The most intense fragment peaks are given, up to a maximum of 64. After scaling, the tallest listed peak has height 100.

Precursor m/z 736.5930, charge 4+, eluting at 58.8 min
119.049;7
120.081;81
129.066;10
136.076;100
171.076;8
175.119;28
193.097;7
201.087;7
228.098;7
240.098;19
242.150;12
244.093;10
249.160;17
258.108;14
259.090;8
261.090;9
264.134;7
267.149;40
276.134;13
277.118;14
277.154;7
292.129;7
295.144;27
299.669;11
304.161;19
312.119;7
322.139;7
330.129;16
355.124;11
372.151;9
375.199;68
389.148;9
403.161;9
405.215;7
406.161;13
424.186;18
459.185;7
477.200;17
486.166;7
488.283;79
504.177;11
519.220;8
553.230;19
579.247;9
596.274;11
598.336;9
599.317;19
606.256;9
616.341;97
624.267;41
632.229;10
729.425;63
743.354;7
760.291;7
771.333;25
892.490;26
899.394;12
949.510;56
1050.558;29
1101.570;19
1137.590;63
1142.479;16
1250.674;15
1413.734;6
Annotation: y1 +R = 175.119; y2 +E = 304.161; y3 +A = 375.199; y4 +I = 488.283; y5 +Q = 616.341; y6 +L = 729.425; y7 +Y = 892.490; y8 +G = 949.510; y9 +T = 1050.558; y10 +S = 1137.590; y11 +L = 1250.674; y12 +Y = 1413.734; b2 +FF = 295.144; b3 +E = 424.186; b4 +E = 553.230; b5 +A = 624.267; b6 +F = 771.333; b7 +Q = 899.394; b9 +QD = 1142.479; y5-H2O = 598.336; y5-NH3 = 599.317; y5-H2O++ = 299.669; b5-H2O = 606.256; a2 = 267.149; a5 = 596.274; internal-EA = 201.087; internal-EQ-H2O = 240.098; internal-LQ = 242.150; internal-QD = 244.093; internal-YL-CO = 249.160; internal-EQ = 258.108; internal-ME = 261.090; internal-QY-CO = 264.134; internal-FQ = 276.134; internal-FE = 277.118; internal-YL = 277.154; internal-QY = 292.129; internal-EEA-H2O = 312.119; internal-TGY = 322.139; internal-EEA = 330.129; internal-QQD = 372.151; internal-MEQ = 389.148; internal-QYL = 405.215; internal-FEE = 406.161; internal-FEEA = 477.200; internal-QDME = 504.177; internal-FQQD = 519.220; immonium F = 120.081; immonium Y = 136.076
Peptide: FFEEAFQQDMEQYLSTGYLQIAER
P(correct): 0.99
Close rivals: none close
PTMs: none | Precursor error: -0.1 ppm | Backbone bonds with an ion: 19 of 23 | Protein match: Dysbindin (DTNBP1, Q96EV8) | Protein positions: 198-221 | Taxon: Homo sapiens | Measured neutral mass: 2942.343 Da

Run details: The material is from Homo sapiens. Protein cleavage by trypsin. Fragmented by HCD.